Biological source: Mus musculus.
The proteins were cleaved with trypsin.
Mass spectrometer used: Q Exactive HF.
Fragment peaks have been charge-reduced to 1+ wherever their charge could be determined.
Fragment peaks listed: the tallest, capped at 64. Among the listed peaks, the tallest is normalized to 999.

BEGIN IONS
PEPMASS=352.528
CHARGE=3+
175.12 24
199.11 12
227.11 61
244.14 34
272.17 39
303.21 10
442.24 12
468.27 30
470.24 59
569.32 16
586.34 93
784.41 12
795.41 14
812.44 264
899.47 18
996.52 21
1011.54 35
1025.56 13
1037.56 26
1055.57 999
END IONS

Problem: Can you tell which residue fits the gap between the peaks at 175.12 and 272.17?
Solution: The separation is 97.05, consistent with proline (P) at residue mass 97.05.

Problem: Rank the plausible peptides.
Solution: {"SRPETGRPR": "high, 99%"}

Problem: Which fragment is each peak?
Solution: 175.12 y1 | 227.11 b2-NH3 | 244.14 b2 | 272.17 y2 | 442.24 a4 | 468.27 y4-NH3 | 470.24 b4 | 569.32 y5-NH3 | 586.34 y5 | 784.41 b7 | 795.41 y7-NH3 | 812.44 y7 | 1055.57 p

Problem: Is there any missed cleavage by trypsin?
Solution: There are none.

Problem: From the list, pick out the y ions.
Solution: y1, y2, y5 and y7.

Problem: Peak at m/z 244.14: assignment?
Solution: Assignment for m/z 244.14: b2, i.e. the first 2 residues (SR), charge 1+.